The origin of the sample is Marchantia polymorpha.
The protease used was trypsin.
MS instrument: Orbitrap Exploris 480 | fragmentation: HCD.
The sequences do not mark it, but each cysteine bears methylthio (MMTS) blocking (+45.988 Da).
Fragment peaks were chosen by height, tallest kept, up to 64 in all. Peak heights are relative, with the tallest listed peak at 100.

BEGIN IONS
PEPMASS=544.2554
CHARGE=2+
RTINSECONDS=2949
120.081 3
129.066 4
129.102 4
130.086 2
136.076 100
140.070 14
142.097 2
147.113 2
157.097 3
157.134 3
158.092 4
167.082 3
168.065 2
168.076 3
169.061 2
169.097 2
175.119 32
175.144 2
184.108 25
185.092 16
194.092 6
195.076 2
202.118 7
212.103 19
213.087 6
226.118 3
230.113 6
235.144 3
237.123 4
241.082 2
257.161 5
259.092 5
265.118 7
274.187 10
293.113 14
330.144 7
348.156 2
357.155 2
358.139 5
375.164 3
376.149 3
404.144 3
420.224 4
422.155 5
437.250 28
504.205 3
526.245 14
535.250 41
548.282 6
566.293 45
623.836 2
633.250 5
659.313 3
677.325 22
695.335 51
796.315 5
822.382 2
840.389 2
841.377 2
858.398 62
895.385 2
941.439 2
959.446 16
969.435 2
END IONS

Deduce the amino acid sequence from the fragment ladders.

From precursor m/z 544.2554 and charge 2+, the neutral mass comes to 1086.496 Da.

The y series is read from the C-terminus and starts from water plus a proton (19.018):
y1 175.119: +156.101 = R
y2 274.187: +99.068 = V
y3 437.250: +163.063 = Y
y4 566.293: +129.043 = E
y5 695.335: +129.042 = E
y6 858.398: +163.063 = Y
y7 959.446: +101.048 = T
MH+ - last y ion: 128.06 = Q

Answer: the peptide is QTYEEYVR, with calculated mass 1086.498 Da.

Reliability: near certain
Annotation: 136.08 -> immonium Y, 158.09 -> y1-NH3+, 175.12 -> y1+, 202.12 -> a2+, 212.10 -> b2-H2O+, 213.09 -> b2-NH3+, 230.11 -> b2+, 237.12 -> int. TY-CO, 241.08 -> int. EE-H2O, 257.16 -> y2-NH3+, 259.09 -> int. EE, 265.12 -> int. TY, 274.19 -> y2+, 293.11 -> int. YE, 375.16 -> b3-H2O+, 376.15 -> b3-NH3+, 404.14 -> int. YEE-H2O, 420.22 -> y3-NH3+, 422.16 -> int. YEE, 437.25 -> y3+, 504.21 -> b4-H2O+, 535.25 -> parent-H2O++, 548.28 -> y4-H2O+, 566.29 -> y4+, 633.25 -> b5-H2O+, 677.33 -> y5-H2O+, 695.34 -> y5+, 796.32 -> b6-H2O+, 840.39 -> y6-H2O+, 841.38 -> y6-NH3+, 858.40 -> y6+, 895.39 -> b7-H2O+, 941.44 -> y7-H2O+, 959.45 -> y7+